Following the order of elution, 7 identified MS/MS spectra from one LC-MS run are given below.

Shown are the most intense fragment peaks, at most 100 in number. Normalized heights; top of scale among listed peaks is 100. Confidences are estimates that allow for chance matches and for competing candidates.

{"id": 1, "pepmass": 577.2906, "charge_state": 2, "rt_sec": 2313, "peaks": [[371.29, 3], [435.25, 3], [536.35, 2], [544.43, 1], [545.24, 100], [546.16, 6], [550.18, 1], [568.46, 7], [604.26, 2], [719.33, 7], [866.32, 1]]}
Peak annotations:
568.46 p-H2O^2
719.33 b5
435.25 y3
604.26 b4
866.32 b6
Call: (tmt)-SASEDM(ox)IR - fairly confident, 85%
Modifications: a TMT 6/10/11-plex tag on the N-terminus and oxidation on M6
Monoisotopic mass: 1152.5648 Da
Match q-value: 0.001
Protein: Nucleolin S homeolog (PAPYR_8034, A0ABQ8UBH7)
Residues: 368-375
Residues the ladder does not order: S1-E4, I7-R8

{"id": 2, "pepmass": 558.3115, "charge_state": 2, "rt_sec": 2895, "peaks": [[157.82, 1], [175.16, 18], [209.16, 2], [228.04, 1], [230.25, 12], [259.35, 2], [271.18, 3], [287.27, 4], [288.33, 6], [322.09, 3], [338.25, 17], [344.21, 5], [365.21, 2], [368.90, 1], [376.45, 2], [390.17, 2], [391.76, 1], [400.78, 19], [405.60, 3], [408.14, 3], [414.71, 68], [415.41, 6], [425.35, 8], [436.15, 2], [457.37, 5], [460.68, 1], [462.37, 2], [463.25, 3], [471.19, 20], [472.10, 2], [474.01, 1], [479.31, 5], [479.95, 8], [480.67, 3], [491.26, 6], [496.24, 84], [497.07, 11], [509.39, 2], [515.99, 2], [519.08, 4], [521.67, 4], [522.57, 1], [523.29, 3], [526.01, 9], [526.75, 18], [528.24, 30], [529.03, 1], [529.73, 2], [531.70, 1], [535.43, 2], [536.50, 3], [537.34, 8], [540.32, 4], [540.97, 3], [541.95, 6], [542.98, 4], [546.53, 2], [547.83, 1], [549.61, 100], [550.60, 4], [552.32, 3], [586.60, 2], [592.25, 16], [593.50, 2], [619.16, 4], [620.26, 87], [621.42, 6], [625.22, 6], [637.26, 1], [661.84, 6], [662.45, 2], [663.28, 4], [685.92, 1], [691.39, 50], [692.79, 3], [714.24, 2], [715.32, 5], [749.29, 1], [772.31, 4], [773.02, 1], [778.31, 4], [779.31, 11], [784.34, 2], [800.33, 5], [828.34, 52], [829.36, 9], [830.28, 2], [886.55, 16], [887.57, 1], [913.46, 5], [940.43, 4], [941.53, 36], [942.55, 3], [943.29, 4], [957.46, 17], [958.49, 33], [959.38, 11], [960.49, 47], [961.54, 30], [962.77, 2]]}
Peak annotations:
549.61 p-H2O^2
620.26 b4
496.24 y4
414.71 b6^2
828.34 b6
691.39 b5
941.53 b7
471.19 b7^2
175.16 y1
592.25 a4
497.07 y4+i
829.36 y7
425.35 y3
491.26 b3
621.42 b4+i
625.22 y5
913.46 a7
479.31 y4-NH3
800.33 a6
344.21 b2
287.27 b1
772.31 y6
663.28 a5
271.18 y2-NH3
463.25 a3
408.14 y3-NH3
942.55 b7+i
830.28 y7+i
Call: (tmt)-GGFEAHIR - confident, 99%
Modifications: a TMT 6/10/11-plex tag on the N-terminus
Monoisotopic mass: 1114.6086 Da
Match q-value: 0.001
Protein: Aminoacyl-histidine dipeptidase (PAPYR_4967, A0ABQ8UIW2)
Residues: 190-197
Residues the ladder does not order: none

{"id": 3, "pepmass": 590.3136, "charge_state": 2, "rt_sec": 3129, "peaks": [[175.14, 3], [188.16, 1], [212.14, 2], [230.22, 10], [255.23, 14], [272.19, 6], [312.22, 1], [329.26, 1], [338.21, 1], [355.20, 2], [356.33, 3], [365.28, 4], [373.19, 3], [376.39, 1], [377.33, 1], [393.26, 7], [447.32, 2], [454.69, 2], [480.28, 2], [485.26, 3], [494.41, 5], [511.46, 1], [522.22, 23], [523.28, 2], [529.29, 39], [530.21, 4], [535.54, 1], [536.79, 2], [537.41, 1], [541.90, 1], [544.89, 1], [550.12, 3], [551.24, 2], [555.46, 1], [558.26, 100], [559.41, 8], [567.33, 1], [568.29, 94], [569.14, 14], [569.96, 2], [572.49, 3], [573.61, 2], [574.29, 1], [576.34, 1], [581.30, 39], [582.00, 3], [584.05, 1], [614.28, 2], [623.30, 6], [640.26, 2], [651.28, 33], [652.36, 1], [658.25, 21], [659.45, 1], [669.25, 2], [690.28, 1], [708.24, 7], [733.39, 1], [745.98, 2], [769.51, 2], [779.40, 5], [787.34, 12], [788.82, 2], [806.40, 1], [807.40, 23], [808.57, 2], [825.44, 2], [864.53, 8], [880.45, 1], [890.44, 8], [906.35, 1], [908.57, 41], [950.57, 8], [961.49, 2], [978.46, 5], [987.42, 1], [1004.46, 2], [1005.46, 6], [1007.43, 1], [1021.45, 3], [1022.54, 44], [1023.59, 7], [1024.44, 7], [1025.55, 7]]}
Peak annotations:
908.57 b6
529.29 y5
581.30 p-H2O^2
651.28 b3
522.22 b2
807.40 b5
658.25 y6
255.23 y2-NH3
787.34 y7
890.44 b6-H2O
708.24 b4
393.26 b1
272.19 y2
623.30 a3
1005.46 b7
779.40 a5
530.21 y5+i
365.28 a1
175.14 y1
373.19 y3
808.57 b5+i
523.28 b2+i
652.36 b3+i
Call: (tmt)-YEEGVTPR - confident, 99%
Modifications: a TMT 6/10/11-plex tag on the N-terminus
Monoisotopic mass: 1178.6134 Da
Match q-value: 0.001
Protein: Nucleolar protein 56 (PAPYR_10545, A0ABQ8UBD6)
Residues: 1223-1230
Residues the ladder does not order: none

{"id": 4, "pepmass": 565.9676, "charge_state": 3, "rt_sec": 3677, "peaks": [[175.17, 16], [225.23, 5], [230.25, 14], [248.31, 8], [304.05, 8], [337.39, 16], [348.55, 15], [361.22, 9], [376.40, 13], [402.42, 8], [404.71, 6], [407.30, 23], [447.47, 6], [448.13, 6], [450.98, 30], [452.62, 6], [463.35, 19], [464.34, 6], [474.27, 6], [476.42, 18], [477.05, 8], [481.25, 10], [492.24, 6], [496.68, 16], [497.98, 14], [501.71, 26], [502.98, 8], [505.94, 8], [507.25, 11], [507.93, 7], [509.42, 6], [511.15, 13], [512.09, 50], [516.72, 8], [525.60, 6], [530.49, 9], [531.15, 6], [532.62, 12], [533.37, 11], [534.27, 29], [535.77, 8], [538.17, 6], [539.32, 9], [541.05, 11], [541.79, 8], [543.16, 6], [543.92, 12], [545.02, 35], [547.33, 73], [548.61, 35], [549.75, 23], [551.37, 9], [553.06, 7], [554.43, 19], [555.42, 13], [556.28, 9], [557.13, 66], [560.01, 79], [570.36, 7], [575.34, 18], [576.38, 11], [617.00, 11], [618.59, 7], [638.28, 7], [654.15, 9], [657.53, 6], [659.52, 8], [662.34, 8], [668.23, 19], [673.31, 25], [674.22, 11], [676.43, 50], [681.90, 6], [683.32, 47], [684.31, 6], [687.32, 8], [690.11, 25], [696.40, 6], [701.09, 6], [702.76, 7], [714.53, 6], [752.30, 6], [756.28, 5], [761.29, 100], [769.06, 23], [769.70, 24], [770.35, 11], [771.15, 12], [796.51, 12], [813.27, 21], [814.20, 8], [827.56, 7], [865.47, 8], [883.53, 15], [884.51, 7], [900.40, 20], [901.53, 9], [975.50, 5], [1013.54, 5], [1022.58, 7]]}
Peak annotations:
761.29 b13^2
560.01 p-H2O^3
547.33 y5
676.43 y6
683.32 b5
450.98 y8^2
407.30 y7^2
813.27 y7
900.40 y8
668.23 b11^2
575.34 b9^2
175.17 y1
883.53 b7
511.15 b8^2
376.40 y10^3
796.51 b6
507.25 y9^2
481.25 b3-H2O
901.53 y8+i
361.22 y3
814.20 y7+i
402.42 b2
884.51 b7+i
570.36 b4
684.31 b5+i
1013.54 y9
Call: (tmt)-ATPAILSHEGEADR - confident, 99%
Modifications: a TMT 6/10/11-plex tag on the N-terminus
Monoisotopic mass: 1694.8791 Da
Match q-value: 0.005
Protein: Nodal modulator 3 (PAPYR_3891, A0ABQ8UQM5)
Residues: 574-587
Residues the ladder does not order: A1-T2, P3-A4, G10-E11, A12-D13

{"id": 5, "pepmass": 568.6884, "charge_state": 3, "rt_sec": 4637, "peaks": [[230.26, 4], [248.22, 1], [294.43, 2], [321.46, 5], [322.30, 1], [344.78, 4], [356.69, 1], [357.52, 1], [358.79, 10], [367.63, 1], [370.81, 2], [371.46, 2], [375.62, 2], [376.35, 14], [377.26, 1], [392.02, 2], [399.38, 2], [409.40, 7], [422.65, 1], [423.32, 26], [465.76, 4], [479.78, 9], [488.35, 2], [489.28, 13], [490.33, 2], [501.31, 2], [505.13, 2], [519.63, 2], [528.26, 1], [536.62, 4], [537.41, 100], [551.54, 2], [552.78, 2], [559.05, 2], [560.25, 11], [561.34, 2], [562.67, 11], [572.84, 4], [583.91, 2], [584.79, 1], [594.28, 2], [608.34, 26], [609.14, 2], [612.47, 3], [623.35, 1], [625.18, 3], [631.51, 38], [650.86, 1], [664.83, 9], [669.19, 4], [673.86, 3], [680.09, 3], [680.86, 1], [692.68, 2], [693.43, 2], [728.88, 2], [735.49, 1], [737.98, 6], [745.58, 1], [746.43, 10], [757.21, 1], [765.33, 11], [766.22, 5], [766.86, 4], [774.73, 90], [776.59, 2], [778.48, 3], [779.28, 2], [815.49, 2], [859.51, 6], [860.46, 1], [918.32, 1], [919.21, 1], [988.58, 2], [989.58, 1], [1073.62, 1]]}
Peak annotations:
537.41 b5^2
631.51 y4
608.34 b7^2
423.32 b3^2
376.35 y1
489.28 y2
560.25 y3
562.67 p-H2O^3
746.43 y5
358.79 b2^2
479.78 b4^2
664.83 b8^2
859.51 y6
572.84 b6^2
561.34 y3+i
988.58 y7
490.33 y2+i
377.26 y1+i
860.46 y6+i
989.58 y7+i
Call: (tmt)-K(tmt)EEIN(deam)AAIK(tmt) - confident, 99%
Modifications: a TMT 6/10/11-plex tag on the N-terminus, a TMT 6/10/11-plex tag on K1, deamidation on N5 and a TMT 6/10/11-plex tag on K9
Monoisotopic mass: 1703.0438 Da
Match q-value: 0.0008
Protein: Glyceraldehyde-3-phosphate dehydrogenase (GAPDH3, A0SNX1)
Residues: 269-277
Residues the ladder does not order: K1-E2

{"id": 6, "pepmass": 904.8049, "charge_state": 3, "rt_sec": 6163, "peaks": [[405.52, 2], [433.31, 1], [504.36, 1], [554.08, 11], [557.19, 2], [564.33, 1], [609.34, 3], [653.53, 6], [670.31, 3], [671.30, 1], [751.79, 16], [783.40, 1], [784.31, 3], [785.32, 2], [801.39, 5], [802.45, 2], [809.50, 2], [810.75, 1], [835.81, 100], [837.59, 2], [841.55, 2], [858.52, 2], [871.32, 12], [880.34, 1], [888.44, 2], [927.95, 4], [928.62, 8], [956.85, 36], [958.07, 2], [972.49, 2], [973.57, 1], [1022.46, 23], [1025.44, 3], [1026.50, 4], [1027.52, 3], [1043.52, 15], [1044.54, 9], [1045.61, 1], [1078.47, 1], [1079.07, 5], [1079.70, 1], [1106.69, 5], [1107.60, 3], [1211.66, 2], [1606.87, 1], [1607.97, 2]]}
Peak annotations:
835.81 y15^2
956.85 y19^2
1022.46 y20^2
751.79 y13^2
1043.52 b11
871.32 y16^2
554.08 y9^2
1044.54 b11+i
653.53 y11^2
1079.07 y21^2
1106.69 y9
801.39 b7
1026.50 b11-NH3
927.95 y18^2
1107.60 y9+i
1025.44 b11-H2O
784.31 b7-NH3
670.31 b6
841.55 b8-NH3
809.50 y6
972.49 b10
785.32 b7-NH3+i
1211.66 b13
1607.97 b17+i
802.45 b7+i
1606.87 b17
504.36 y3
973.57 b10+i
433.31 y2
671.30 b6+i
Call: NVDDLLMGGGAPAPVAQPEAPAHAGK(tmt) - confident, 99%
Modifications: a TMT 6/10/11-plex tag on K26
Monoisotopic mass: 2711.3904 Da
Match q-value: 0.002
Protein: 60S acidic ribosomal protein P1 (PAPYR_11748, A0ABQ8U5K9)
Residues: 55-80
Residues the ladder does not order: N1-L5, P12-A13, P14-V15, A16-Q17, P18-A20, P21-H23, G25-K26

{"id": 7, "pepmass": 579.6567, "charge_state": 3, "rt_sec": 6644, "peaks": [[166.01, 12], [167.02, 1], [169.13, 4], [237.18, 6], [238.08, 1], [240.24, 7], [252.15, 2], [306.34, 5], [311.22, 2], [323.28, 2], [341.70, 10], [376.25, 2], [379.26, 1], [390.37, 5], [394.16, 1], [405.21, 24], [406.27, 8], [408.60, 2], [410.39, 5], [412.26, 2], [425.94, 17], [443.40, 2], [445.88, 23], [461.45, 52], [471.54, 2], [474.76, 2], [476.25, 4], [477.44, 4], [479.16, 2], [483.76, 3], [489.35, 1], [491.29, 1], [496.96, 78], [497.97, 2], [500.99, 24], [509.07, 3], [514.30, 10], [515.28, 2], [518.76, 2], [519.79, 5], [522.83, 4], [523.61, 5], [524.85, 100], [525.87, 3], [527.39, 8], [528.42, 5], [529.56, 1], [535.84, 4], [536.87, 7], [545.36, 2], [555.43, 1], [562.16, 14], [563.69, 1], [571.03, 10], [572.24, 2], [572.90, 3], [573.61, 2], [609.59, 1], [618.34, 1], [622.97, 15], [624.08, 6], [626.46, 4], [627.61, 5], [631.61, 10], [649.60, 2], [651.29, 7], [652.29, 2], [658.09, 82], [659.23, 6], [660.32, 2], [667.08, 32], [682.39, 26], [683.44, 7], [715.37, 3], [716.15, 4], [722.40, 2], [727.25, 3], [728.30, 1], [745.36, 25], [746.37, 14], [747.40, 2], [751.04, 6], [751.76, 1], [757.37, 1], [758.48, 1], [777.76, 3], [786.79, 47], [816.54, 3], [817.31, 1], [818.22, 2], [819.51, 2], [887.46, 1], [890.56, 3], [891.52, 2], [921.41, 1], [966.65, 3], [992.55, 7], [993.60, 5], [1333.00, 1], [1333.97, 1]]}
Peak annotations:
658.09 b14-H2O^2
496.96 b10^2
461.45 b9^2
786.79 b17^2
667.08 b14^2
682.39 b6
745.36 y8
405.21 y4
425.94 b8^2
746.37 y8+i
166.01 y1
514.30 b4
341.70 b6^2
631.61 b13^2
406.27 y4+i
683.44 b6+i
992.55 b10
751.04 b16^2
237.18 y2
993.60 b10+i
476.25 y5
816.54 y9
715.37 b15^2
515.28 b4+i
887.46 y10
Call: (tmt)-AAAAPAPAAAPATAPAAF - fairly confident, 90%
Modifications: a TMT 6/10/11-plex tag on the N-terminus
Monoisotopic mass: 1735.9460 Da
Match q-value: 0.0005
Protein: peptidylprolyl isomerase (PAPYR_3419, A0ABQ8UMI2)
Residues: 876-893
Residues the ladder does not order: A1-A4, P5-A6, P7-A8, P11-T13

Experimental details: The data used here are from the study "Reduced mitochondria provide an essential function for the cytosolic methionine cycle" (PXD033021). Species: Paratrimastix pyriformis. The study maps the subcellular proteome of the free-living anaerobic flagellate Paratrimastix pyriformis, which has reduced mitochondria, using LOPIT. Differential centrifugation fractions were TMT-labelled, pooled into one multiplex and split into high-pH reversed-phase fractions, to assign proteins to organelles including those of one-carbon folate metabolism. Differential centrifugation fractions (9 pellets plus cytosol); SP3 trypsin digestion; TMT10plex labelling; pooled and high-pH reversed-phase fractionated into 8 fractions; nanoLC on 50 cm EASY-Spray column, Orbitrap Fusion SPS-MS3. Experimental condition: material: cells; tmt channels: differential centrifugation subcellular fractions (LOPIT). The digesting enzyme was trypsin. Which instrument and fragmentation? Orbitrap Fusion and CID. The fragment scans are low resolution (about ±0.5 m/z).